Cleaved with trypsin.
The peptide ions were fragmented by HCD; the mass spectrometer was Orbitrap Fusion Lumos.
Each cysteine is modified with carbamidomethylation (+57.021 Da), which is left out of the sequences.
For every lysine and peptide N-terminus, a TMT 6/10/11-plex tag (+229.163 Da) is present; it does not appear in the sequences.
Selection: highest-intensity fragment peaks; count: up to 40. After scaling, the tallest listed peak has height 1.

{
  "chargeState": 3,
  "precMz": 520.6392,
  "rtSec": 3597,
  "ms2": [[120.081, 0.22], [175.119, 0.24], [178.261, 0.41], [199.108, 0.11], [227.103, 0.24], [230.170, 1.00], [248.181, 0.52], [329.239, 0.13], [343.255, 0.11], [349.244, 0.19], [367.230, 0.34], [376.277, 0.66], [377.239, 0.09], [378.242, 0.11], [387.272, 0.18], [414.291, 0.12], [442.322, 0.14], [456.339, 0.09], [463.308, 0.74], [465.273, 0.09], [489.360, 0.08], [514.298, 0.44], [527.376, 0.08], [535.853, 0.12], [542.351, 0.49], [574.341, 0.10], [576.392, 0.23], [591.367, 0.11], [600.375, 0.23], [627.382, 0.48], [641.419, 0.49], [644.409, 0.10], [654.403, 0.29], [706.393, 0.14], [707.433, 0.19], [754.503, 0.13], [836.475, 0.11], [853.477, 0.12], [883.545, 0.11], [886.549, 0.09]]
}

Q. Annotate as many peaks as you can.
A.
y1 +K 376.277
y2 +S 463.308
y3 +L 576.392
y4 +M 707.433
y5 +E 836.475
b1 +H 367.230
b2 +F 514.298
b3 +L 627.382
b5 +PE 853.477
imm F 120.081
tag ion 230.170

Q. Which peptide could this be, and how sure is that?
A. HFLPEMLSK, probability 0.99

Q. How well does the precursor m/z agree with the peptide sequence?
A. The deviation from the calculated m/z of 520.6388 is +0.7 ppm.

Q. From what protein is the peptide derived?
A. Eukaryotic translation initiation factor 4 gamma 2 (Eif4g2, A0A9J7FQD8), residues 611 to 619 (shared; other genes: 3).